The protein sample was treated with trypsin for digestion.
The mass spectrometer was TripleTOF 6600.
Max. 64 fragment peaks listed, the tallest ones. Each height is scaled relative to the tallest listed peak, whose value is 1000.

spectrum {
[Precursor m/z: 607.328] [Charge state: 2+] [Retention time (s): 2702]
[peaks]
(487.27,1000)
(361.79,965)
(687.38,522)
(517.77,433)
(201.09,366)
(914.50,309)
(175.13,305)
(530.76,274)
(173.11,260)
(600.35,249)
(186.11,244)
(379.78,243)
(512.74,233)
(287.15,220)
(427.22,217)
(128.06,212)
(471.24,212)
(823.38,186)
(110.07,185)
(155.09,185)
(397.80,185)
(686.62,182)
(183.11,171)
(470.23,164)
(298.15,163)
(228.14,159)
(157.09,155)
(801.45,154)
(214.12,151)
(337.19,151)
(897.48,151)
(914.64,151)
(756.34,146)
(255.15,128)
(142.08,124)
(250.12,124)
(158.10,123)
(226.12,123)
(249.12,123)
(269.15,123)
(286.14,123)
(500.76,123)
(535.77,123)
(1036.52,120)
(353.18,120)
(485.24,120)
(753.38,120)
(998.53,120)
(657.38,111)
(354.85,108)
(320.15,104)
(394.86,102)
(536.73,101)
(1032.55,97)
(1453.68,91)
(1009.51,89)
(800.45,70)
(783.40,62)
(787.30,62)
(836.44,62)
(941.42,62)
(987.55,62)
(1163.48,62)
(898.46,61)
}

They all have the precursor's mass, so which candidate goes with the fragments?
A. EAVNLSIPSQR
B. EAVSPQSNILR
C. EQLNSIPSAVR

A
A count of matched b and y ions gives 6 for A, 2 for B and 1 for C.

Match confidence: very high
Peaks accounted for: {"487.27": "y4", "600.35": "y5", "687.38": "y6", "800.45": "y7", "914.50": "y8", "201.09": "b2", "470.23": "y4-17", "897.48": "y8-17"}